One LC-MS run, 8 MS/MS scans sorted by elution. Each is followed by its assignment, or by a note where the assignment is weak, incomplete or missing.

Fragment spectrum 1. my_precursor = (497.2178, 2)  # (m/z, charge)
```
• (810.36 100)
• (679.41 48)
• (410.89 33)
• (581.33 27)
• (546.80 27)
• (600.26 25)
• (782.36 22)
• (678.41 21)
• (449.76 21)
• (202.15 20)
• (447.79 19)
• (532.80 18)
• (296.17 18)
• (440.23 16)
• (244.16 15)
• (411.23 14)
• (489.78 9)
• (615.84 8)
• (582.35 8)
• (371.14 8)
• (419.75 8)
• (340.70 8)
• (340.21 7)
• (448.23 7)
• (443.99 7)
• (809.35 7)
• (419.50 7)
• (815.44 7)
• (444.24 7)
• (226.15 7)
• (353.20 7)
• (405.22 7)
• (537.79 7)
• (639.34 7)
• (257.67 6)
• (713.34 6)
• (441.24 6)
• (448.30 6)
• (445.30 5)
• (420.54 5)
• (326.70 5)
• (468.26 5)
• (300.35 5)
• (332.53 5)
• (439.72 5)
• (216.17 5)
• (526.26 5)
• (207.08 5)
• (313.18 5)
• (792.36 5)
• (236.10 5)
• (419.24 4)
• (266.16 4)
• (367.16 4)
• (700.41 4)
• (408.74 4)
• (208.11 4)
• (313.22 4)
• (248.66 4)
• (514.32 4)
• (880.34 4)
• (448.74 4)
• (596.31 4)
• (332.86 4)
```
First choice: IS(ph)IC(cam)SSDK(+4)
How sure: fairly confident, 90%
Elemental formula: C36H61[2H]4N10O18PS | Calculated monoisotopic mass: 992.4188 Da | Mass error: +2.3 ppm | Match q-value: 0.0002 | From protein: Histone deacetylase 1 (HDAC1, Q13547)
Peaks accounted for: [(266.16, "y2"), (353.20, "y3"), (440.23, "y4"), (600.26, "y5"), (713.34, "y6"), (880.34, "y7"), (782.36, "y7-H3PO4"), (448.23, "prec-H3PO4²⁺")]

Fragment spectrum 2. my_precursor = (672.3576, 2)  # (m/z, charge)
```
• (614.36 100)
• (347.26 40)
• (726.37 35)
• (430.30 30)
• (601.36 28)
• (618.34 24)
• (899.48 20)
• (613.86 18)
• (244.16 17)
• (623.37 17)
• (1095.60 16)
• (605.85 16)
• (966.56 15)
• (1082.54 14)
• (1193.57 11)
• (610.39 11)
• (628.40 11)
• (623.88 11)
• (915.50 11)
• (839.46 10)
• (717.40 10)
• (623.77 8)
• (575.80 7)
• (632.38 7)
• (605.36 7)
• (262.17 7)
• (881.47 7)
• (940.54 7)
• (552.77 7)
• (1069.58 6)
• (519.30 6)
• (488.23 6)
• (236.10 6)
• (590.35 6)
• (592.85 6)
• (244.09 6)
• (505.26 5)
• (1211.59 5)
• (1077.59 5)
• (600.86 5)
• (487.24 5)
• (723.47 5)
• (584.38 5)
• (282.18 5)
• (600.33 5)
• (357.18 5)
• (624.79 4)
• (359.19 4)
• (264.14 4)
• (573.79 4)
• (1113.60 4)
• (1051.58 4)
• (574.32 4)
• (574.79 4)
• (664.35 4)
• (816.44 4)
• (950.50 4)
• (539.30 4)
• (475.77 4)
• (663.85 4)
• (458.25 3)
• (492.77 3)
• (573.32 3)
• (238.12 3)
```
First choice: K(+4)ENELPTT(ph)PVK(+4)
How sure: confident, 99%
Elemental formula: C55H87[2H]8N14O22P | Calculated monoisotopic mass: 1342.6985 Da | Mass error: +1.6 ppm | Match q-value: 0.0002 | From protein: Deformed epidermal autoregulatory factor 1 homolog (DEAF1, O75398)
Peaks accounted for: [(347.26, "y3"), (726.37, "y6"), (839.46, "y7"), (1082.54, "y9"), (1211.59, "y10"), (262.17, "b2"), (505.26, "b4"), (618.34, "b5"), (816.44, "b7"), (1193.57, "b10"), (430.30, "y4-H3PO4"), (628.40, "y6-H3PO4"), (1113.60, "y10-H3PO4"), (244.16, "b2-H2O"), (487.24, "b4-H2O"), (488.23, "b4-NH3"), (600.33, "b5-H2O"), (899.48, "b8-H3PO4"), (1095.60, "b10-H3PO4"), (590.35, "a5"), (623.37, "prec-H3PO4²⁺"), (663.85, "prec-NH3²⁺"), (244.09, "int(EN)"), (357.18, "int(NEL)"), (664.35, "prec-NH3²⁺ isotope")]

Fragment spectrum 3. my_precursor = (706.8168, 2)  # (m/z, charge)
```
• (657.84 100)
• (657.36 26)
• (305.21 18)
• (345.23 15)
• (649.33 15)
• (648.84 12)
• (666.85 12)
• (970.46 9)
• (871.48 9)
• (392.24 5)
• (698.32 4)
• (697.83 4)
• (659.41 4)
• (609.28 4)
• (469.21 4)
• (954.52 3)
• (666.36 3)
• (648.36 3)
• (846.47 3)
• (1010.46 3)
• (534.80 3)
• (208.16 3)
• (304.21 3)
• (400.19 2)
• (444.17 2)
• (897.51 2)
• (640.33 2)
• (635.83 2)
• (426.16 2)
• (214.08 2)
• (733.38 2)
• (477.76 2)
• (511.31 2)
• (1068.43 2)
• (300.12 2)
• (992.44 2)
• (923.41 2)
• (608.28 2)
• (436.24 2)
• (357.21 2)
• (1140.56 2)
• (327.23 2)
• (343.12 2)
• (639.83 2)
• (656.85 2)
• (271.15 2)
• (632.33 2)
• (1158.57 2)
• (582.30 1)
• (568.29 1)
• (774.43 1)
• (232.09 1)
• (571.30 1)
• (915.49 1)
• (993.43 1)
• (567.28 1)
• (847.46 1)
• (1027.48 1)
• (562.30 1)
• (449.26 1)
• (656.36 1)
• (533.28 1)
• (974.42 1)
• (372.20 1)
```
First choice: SGSET(ph)PDGPLSPGK(+4)
How sure: confident, 98%
Elemental formula: C55H86[2H]4N15O26P | Calculated monoisotopic mass: 1411.6170 Da | Mass error: +1.4 ppm | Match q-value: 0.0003 | From protein: MAX gene-associated protein (MGA, Q8IWI9)
Peaks accounted for: [(208.16, "y2"), (305.21, "y3"), (392.24, "y4"), (659.41, "y7"), (774.43, "y8"), (871.48, "y9"), (436.24, "y9²⁺"), (232.09, "b3"), (954.52, "y10-H3PO4"), (477.76, "y10-H3PO4²⁺"), (214.08, "b3-H2O"), (343.12, "b4-H2O"), (444.17, "b5-H3PO4"), (923.41, "b10-H3PO4"), (1010.46, "b11-H3PO4")]

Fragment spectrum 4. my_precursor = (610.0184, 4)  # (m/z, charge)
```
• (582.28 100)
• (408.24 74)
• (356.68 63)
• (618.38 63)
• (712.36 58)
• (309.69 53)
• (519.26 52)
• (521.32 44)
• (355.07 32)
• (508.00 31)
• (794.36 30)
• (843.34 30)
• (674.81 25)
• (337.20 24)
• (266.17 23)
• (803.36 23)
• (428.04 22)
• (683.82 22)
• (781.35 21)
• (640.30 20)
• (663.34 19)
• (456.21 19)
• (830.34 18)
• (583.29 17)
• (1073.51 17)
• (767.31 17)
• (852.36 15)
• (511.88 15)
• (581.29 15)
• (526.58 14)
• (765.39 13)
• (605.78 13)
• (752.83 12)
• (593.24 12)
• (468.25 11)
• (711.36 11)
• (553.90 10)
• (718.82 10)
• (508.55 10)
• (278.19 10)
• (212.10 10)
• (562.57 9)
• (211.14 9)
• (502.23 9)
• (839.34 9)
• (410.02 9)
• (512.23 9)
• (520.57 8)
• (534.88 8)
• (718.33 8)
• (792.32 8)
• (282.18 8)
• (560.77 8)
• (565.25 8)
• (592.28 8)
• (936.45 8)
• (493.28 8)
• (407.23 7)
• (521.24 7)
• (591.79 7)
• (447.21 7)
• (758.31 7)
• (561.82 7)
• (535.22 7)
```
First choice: IR(+6)EEELC(cam)HHS(ph)SS(ph)STPLAADK(+4)
How sure: doubtful, 30%
Could also be: IR(+6)EEELC(cam)HHS(ph)SSST(ph)PLAADK(+4) - doubtful, 25%; IR(+6)EEELC(cam)HHS(ph)SSS(ph)TPLAADK(+4) - doubtful, 20%; IR(+6)EEELC(cam)HHSS(ph)S(ph)STPLAADK(+4) - doubtful, 5%
Peaks accounted for under the best match: [(266.17, "y2"), (337.20, "y3"), (408.24, "y4"), (521.32, "y5"), (618.38, "y6"), (309.69, "y6²⁺"), (663.34, "b5"), (936.45, "b7"), (1073.51, "b8"), (640.30, "b10-H3PO4²⁺"), (683.82, "b11-H3PO4²⁺"), (282.18, "int(PLA)"), (468.25, "int(PLAAD)")]

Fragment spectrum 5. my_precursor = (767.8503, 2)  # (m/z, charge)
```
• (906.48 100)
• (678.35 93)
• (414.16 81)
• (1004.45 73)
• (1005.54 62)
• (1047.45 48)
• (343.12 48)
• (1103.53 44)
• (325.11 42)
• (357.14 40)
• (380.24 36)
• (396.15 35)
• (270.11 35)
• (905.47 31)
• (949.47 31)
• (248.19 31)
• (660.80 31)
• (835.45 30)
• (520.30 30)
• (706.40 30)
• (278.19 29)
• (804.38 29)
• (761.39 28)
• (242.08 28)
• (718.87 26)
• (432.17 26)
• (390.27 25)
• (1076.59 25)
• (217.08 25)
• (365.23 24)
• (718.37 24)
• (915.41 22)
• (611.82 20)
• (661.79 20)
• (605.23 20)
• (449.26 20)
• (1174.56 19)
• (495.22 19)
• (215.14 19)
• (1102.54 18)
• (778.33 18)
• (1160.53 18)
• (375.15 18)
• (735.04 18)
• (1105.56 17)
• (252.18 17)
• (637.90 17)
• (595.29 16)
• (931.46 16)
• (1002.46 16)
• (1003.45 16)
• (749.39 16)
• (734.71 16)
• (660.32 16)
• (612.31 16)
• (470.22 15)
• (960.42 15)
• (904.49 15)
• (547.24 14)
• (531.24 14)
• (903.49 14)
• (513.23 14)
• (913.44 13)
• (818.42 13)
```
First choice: DTASLSTT(ph)PSESPR(+6)
How sure: leaning, 80%
Could also be: DTASLST(ph)TPSESPR(+6) - doubtful, 5%
From protein: Gephyrin (GPHN, Q9NQX3)
Peaks accounted for under the best match: [(278.19, "y2"), (365.23, "y3"), (678.35, "y6"), (960.42, "y8"), (1047.45, "y9"), (1160.53, "y10"), (217.08, "b2"), (375.15, "b4"), (761.39, "y7-H3PO4"), (949.47, "y9-H3PO4"), (270.11, "b3-H2O"), (357.14, "b4-H2O"), (470.22, "b5-H2O")]

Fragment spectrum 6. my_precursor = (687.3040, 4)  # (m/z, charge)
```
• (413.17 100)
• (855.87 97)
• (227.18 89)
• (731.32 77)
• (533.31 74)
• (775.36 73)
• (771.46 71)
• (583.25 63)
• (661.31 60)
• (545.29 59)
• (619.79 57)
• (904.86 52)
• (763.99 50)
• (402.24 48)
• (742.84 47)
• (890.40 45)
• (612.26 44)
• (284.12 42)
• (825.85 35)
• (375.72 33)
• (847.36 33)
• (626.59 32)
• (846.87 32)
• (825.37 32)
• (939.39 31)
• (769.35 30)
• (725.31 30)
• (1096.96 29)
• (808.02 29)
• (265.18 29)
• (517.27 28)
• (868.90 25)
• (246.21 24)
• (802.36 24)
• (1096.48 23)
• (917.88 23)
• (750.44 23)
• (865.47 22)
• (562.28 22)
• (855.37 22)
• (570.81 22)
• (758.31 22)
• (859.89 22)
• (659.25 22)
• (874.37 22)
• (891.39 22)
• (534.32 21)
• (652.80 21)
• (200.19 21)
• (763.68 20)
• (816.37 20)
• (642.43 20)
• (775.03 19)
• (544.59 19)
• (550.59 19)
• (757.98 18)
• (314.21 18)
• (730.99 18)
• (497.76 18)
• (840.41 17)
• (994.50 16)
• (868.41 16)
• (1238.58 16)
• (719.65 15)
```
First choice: LLK(+4)PGEEPS(ph)EYT(ph)DEEDTK(+4)DHNK(+4)
How sure: confident, 98%
Elemental formula: C109H158[2H]12N28O50P2 | Calculated monoisotopic mass: 2745.1849 Da | Mass error: +0.7 ppm | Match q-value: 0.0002 | From protein: Membrane-associated progesterone receptor component 2 (PGRMC2, O15173)
Peaks accounted for: [(265.18, "y2"), (402.24, "y3"), (517.27, "y4"), (750.44, "y6"), (375.72, "y6²⁺"), (865.47, "y7"), (994.50, "y8"), (497.76, "y8²⁺"), (562.28, "y9²⁺"), (1238.58, "y10"), (619.79, "y10²⁺"), (659.25, "y15³⁺"), (227.18, "b2"), (771.46, "b7"), (661.31, "y11-H3PO4²⁺"), (742.84, "y12-H3PO4²⁺"), (847.36, "y13-H2O²⁺"), (939.39, "y15-H3PO4²⁺"), (284.12, "int(PGE)"), (413.17, "int(PGEE)")]

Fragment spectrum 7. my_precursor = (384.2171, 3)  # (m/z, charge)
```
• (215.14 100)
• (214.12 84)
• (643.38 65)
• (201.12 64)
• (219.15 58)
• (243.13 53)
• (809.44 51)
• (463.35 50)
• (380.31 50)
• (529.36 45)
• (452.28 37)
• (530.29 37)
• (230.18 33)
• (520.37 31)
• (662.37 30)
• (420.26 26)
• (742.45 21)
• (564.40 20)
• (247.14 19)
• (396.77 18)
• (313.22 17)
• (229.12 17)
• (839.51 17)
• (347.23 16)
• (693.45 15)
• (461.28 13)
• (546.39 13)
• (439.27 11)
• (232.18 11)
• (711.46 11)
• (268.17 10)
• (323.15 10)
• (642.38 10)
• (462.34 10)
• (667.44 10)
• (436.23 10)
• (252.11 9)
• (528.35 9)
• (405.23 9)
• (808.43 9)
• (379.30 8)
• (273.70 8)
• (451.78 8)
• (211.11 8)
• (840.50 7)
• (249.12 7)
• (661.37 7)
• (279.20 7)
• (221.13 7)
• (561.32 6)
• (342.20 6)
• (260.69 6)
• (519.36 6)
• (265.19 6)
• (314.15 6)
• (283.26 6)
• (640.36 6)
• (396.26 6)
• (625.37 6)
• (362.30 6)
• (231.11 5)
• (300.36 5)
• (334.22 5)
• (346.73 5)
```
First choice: LEVFTT(ph)PK(+4)K(+4)
How sure: confident, 99%
Elemental formula: C50H76[2H]8N11O17P | Calculated monoisotopic mass: 1149.6286 Da | Mass error: +0.7 ppm | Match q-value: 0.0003 | From protein: Protein ELYS (AHCTF1, Q8WYP5)
Peaks accounted for: [(283.26, "y2"), (380.31, "y3"), (561.32, "y4"), (662.37, "y5"), (809.44, "y6"), (405.23, "y6²⁺"), (243.13, "b2"), (342.20, "b3"), (362.30, "y3-H2O"), (463.35, "y4-H3PO4"), (232.18, "y4-H3PO4²⁺"), (564.40, "y5-H3PO4"), (711.46, "y6-H3PO4"), (215.14, "a2")]

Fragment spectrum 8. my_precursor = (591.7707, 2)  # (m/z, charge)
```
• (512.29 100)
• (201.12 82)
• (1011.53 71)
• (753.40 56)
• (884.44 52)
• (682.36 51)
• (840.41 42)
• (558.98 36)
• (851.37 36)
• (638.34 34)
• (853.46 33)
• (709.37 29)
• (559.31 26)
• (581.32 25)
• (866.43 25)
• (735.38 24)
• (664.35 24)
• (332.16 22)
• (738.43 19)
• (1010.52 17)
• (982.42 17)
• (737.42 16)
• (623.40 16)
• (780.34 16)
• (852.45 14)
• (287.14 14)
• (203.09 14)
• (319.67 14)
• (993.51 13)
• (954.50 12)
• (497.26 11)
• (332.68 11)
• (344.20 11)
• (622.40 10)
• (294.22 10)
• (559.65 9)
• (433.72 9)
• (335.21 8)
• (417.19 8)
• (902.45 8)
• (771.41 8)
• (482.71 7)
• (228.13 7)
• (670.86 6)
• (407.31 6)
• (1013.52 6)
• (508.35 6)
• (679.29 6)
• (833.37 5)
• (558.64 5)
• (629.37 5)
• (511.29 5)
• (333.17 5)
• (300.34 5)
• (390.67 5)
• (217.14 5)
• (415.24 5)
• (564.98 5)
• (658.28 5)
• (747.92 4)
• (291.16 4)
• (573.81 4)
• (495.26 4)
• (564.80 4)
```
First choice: SLMATS(ph)PAYR(+6)
How sure: confident, 99%
Elemental formula: C41[13C]6H78N13O18PS | Calculated monoisotopic mass: 1181.5247 Da | Mass error: +1.8 ppm | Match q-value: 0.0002 | From protein: Zinc finger protein 608 (ZNF608, Q9ULD9)
Peaks accounted for: [(344.20, "y2"), (415.24, "y3"), (512.29, "y4"), (679.29, "y5"), (780.34, "y6"), (390.67, "y6²⁺"), (851.37, "y7"), (982.42, "y8"), (201.12, "b2"), (332.16, "b3"), (495.26, "y4-NH3"), (581.32, "y5-H3PO4"), (291.16, "y5-H3PO4²⁺"), (682.36, "y6-H3PO4"), (753.40, "y7-H3PO4"), (833.37, "y7-H2O"), (417.19, "y7-H2O²⁺"), (884.44, "y8-H3PO4"), (482.71, "y8-H2O²⁺"), (203.09, "int(MA)")]

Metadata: This sample is of Homo sapiens origin. Experimental condition: strain: Jurkat (CD22BBz CAR clone) co-incubated with NALM6; material: cells; time: 15 min co-incubation; extract: phosphopeptides (TiO2 and Fe-NTA enrichment); fraction: high pH fraction 6. The enzyme used for digestion was trypsin. Instrument and fragmentation method: Q Exactive HF-X, HCD.